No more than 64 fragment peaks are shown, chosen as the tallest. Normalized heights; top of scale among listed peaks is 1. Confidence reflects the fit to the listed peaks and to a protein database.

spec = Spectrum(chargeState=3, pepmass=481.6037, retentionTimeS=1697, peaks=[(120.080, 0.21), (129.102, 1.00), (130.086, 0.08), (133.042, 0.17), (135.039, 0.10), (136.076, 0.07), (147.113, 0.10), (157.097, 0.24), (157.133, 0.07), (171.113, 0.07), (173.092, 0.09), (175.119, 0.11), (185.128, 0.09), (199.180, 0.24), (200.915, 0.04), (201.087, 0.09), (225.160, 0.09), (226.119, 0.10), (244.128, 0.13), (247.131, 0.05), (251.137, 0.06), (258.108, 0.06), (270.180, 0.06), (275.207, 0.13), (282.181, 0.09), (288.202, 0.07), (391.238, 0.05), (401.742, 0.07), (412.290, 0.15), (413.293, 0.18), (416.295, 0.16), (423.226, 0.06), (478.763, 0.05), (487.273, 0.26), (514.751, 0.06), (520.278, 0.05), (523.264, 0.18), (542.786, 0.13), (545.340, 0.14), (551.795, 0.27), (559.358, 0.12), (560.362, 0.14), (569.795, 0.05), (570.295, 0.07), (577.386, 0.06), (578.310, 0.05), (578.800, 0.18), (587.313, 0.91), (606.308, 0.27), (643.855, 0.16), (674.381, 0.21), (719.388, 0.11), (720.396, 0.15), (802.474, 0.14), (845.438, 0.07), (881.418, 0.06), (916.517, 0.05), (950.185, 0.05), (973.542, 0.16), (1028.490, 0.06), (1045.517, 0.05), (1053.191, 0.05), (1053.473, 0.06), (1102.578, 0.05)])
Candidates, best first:
#1 (+43.01)-LIAEGNKEELRK (99%)
Calculated mass: 1441.7889 Da | Precursor error: +0.3 ppm | Protein: Phosphopentomutase (PGM2, Q96G03) | Location: 38-49 | Measured neutral mass: 1441.789 Da | Stretches of unproven order: L10-R11
Peak labels:
- a1+, 129.10
- y1-NH3+, 130.09
- y1+, 147.11
- b1+, 157.10
- int IA-CO, 157.13
- int AE-CO, 173.09
- int IA, 185.13
- int AE, 201.09
- int AEG, 258.11
- b2+, 270.18
- y6++, 401.74
- y3+, 416.30
- y8-NH3++, 478.76
- y8++, 487.27
- y9-H2O++, 542.79
- y4+, 545.34
- y9++, 551.80
- y10-H2O++, 578.31
- y10-NH3++, 578.80
- y10++, 587.31
- y11++, 643.86
- y5+, 674.38
- y6+, 802.47
- y7+, 916.52
- y8+, 973.54
- y9+, 1102.58

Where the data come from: The sample analysed here came from Homo sapiens. Sample details: clinical group: histologically normal; time: fetal; material: testis; extract: basic reversed-phase peptide fractionation; method: basic reversed-phase fractionation, LTQ Orbitrap Elite; fraction: 28. The peptides come from proteins digested with trypsin. Method used for fragmentation: HCD.